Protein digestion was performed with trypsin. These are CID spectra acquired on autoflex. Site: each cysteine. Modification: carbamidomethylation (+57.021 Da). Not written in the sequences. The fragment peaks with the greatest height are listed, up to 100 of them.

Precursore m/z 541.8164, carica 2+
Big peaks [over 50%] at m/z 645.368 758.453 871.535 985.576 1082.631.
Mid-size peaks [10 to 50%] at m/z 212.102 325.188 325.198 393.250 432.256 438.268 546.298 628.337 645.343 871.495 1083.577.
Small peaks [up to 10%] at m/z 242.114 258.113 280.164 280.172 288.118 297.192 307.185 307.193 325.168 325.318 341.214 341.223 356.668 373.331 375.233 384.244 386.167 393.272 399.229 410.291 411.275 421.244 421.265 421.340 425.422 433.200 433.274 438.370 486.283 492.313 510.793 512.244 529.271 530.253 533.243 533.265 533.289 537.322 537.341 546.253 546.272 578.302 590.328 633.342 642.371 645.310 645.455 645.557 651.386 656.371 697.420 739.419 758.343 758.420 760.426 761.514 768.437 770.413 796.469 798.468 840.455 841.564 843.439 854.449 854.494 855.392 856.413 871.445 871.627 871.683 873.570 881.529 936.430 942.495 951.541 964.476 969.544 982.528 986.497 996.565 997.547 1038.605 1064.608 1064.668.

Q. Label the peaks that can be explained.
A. 375.233 y3 | 432.256 y4 | 546.298 y5 | 645.368 y6 | 758.453 y7 | 871.535 y8 | 985.576 y9 | 212.102 b2 | 325.188 b3 | 438.268 b4 | 537.341 b5 | 651.386 b6 | 529.271 y5-NH3 | 628.337 y6-NH3 | 421.244 b4-NH3 | 297.192 a3 | 1082.631 prec

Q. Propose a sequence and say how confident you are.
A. PNLLVNGISR
Confidence: 99%

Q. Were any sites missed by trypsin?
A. No site was missed.

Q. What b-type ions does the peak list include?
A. b2, b3, b4, b5 and b6.

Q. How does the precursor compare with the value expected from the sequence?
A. The error is -5.7 ppm, given a calculated m/z of 541.8195.